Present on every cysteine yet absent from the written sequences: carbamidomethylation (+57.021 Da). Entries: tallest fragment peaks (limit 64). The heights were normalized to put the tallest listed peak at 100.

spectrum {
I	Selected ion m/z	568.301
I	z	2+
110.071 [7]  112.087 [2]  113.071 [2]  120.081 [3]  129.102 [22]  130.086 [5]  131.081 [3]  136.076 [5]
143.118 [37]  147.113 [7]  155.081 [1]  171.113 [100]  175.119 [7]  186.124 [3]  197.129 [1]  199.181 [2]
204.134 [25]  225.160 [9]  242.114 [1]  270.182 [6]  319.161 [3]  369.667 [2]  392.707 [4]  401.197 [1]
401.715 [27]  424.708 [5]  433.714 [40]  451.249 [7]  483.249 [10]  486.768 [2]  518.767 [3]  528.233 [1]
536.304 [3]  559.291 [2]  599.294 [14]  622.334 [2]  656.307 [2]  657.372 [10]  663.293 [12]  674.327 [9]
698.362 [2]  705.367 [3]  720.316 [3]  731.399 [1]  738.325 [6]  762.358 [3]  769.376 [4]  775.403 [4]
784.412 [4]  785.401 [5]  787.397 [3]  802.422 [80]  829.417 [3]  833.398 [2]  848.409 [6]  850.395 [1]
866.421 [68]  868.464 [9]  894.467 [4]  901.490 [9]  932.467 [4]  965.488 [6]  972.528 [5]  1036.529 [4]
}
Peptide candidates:
1. VAVPM[Oxidation]RFN[Deamidated]GK	0.98
Modifications: oxidation on M5 and deamidation on N8
Elemental formula: C50H82N14O14S
Cleavages seen: 7 of 9
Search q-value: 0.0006
From protein: Laminin subunit alpha-3 (LAMA3, Q16787)
Protein's organism: Homo sapiens
Measured neutral mass: 1134.587 Da
Assigned peaks:
  171.11 b_2
  802.42 y_7-CH4SO
  866.42 y_7
  433.71 y_7++
  143.12 a_2
  401.72 y_7-CH4SO++
  204.13 y_2
  129.10 y_1-H2O
  663.29 int. PM[Oxidation]RFN[Deamidated]
  483.25 y_8++
  901.49 y_8-CH4SO
  868.46 b_8-CH4SO
  451.25 y_8-CH4SO++
  147.11 y_1
  965.49 y_8
  270.18 b_3
  972.53 y_9-CH4SO
  130.09 y_1-NH3
  932.47 b_8
  1036.53 y_9
  518.77 y_9++
  536.30 precursor-CH4SO++
  319.16 y_3
  705.37 y_6-CH4SO
  186.12 y_2-H2O
  720.32 int. PM[Oxidation]RFN[Deamidated]G
  120.08 imm F
  622.33 y_5
  559.29 precursor-H2O++
  112.09 imm R-NH3
  486.77 y_9-CH4SO++
  197.13 int. VP
  401.20 int. PM[Oxidation]R

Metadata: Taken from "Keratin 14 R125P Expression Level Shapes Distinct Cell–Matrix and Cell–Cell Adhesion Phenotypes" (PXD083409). The biological material was derived from Homo sapiens. Sample details: material: integrin adhesion complexes from keratinocytes; time: 72 h culture; extract: DTBP-crosslinked integrin adhesion complex isolation, in-gel trypsin digestion. Proteolysis was carried out with trypsin. The instrument used was Q Exactive HF.